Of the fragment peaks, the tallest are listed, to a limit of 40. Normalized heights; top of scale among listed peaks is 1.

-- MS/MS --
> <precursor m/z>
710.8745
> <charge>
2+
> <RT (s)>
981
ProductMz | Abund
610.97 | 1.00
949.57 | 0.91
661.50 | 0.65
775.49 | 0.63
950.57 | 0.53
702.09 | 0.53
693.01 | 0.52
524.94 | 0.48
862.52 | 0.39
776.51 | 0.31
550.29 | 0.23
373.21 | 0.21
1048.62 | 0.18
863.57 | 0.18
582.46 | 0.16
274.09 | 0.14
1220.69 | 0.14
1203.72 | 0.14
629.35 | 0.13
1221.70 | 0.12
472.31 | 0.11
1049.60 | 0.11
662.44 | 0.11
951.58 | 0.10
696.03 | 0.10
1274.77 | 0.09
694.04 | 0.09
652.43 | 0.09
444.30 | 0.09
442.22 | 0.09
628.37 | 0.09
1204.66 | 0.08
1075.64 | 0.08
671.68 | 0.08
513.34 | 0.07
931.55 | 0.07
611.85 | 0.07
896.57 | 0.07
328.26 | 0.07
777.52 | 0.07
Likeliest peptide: VTGDVSSPKGFQAK [confident, 99%]
Mods: none
Elemental formula: C62H101N17O21
Calculated monoisotopic mass: 1419.7358 Da
Backbone bonds with an ion: 11 of 13
From protein: Arginine biosynthesis bifunctional protein ArgJ (argJ, P36843)
Observed mass: 1419.734 Da
Residues whose order the peaks leave open: P8-K9, G10-F11
Peak identities:
328.26  y3-H2O
373.21  b4
444.30  a5
472.31  b5
524.94  y10²⁺
550.29  y5
582.46  y11²⁺
610.97  y12²⁺
628.37  b7-H2O
652.43  y13-H2O²⁺
661.50  y13²⁺
702.09  p-H2O²⁺
775.49  y7
776.51  y7 M+1
862.52  y8
863.57  y8 M+1
931.55  y9-H2O
949.57  y9
950.57  y9 M+1
1048.62  y10
1049.60  y10 M+1
1075.64  b11
1203.72  b12
1204.66  b12 M+1
1220.69  y12
1221.70  y12 M+1
1274.77  b13

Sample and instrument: organism=Bacillus subtilis subsp. subtilis str. 168. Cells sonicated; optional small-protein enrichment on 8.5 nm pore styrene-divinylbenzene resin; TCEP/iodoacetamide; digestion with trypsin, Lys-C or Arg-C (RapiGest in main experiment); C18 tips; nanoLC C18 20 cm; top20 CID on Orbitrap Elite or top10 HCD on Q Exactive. Sample conditions: strain: 168 trp+; material: cells (intracellular proteins); extract: Arg-C digest; method: LTQ Orbitrap Elite, CID. Peptides were generated by digestion with trypsin. Fragmentation used: CID. The fragment scans are low resolution (about ±0.5 m/z).